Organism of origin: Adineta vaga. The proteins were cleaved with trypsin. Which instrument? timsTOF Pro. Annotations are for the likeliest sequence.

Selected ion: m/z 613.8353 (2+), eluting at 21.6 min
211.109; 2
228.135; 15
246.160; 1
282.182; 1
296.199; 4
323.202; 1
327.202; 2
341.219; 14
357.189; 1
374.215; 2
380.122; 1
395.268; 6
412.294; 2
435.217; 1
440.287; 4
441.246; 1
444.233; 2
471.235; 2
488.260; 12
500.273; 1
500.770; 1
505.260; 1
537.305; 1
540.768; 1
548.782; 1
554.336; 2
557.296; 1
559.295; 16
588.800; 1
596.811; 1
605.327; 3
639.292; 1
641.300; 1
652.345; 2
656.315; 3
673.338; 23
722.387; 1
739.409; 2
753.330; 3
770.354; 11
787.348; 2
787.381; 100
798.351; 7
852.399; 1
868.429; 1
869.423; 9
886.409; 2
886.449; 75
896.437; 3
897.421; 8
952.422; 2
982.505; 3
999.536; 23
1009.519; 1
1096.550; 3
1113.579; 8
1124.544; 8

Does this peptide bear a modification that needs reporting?
None.

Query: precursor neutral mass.
1225.656 Da, found by subtracting 1.00728 from the m/z and multiplying the difference by 2.

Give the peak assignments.
246.160 = y2 +AR; 374.215 = y3 +Q; 488.260 = y4 +N; 787.381 = y7 +SDP; 886.449 = y8 +V; 999.536 = y9 +I; 500.273 = y9 2+; 1113.579 = y10 +N; 557.296 = y10 2+; 228.135 = b2 +IN; 341.219 = b3 +I; 440.287 = b4 +V; 739.409 = b7 +SDP; 357.189 = y3-NH3; 471.235 = y4-NH3; 770.354 = y7-NH3; 868.429 = y8-H2O; 869.423 = y8-NH3; 435.217 = y8-NH3 2+; 982.505 = y9-NH3; 1096.550 = y10-NH3; 548.782 = y10-NH3 2+; 211.109 = b2-NH3; 722.387 = b7-NH3; 412.294 = a4; 605.327 = prec-NH3 2+; 500.770 = y9 2+ 13C

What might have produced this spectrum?
INIVSDPNQAR
Estimated probability: 0.85

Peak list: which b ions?
b2, b3, b4 and b7.

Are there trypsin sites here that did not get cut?
There are none.

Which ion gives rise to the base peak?
At m/z 787.381 the ion is y7, which denotes the last 7 residues (SDPNQAR), charge 1+.